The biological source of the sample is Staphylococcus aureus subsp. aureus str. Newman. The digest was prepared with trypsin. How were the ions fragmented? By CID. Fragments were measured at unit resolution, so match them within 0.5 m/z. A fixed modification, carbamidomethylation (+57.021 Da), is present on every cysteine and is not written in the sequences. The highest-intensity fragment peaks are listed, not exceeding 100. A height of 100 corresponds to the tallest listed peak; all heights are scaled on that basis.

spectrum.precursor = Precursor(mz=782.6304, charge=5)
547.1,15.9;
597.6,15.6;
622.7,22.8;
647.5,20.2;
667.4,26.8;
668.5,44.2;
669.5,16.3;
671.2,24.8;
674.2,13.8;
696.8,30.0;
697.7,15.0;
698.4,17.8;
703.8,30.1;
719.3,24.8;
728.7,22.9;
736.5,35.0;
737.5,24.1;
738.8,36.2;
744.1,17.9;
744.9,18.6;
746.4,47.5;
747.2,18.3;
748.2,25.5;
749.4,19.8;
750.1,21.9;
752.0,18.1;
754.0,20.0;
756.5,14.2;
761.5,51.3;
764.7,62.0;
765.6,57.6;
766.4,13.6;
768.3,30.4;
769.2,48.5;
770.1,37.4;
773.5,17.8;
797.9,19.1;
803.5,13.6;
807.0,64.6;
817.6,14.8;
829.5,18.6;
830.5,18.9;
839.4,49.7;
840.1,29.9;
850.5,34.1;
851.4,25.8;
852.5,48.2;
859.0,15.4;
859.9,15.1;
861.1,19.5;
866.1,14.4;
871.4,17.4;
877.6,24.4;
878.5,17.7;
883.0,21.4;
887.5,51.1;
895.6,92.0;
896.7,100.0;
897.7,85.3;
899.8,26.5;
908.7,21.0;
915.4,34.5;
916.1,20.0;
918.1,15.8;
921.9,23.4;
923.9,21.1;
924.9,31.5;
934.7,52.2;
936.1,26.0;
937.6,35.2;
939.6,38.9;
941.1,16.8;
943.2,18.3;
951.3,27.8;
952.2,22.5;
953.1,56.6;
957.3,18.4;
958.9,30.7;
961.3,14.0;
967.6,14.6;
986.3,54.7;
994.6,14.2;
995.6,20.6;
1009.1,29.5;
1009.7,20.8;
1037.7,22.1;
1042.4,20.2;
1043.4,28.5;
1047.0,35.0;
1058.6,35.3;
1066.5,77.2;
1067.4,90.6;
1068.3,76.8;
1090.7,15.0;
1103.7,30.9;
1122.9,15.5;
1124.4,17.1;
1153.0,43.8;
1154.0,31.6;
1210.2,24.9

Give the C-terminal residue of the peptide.
Lysine, K.

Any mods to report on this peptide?
Yes, the peptide has a heavy SILAC label on K8, a heavy SILAC label on K13 and a heavy SILAC label on K40.

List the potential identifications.
1. VAVAGGIK(+8.01)PDTIK(+8.01)DIVAESPDLVIVGGGIANADDPVEAAK(+8.01) - very high, 99%

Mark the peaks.
| m/z | ion |
|---|---|
| 852.5 | y8 |
| 1058.6 | y22^2+ |
| 748.2 | b15^2+ |
| 1047.0 | b21^2+ |
| 1103.7 | b22^2+ |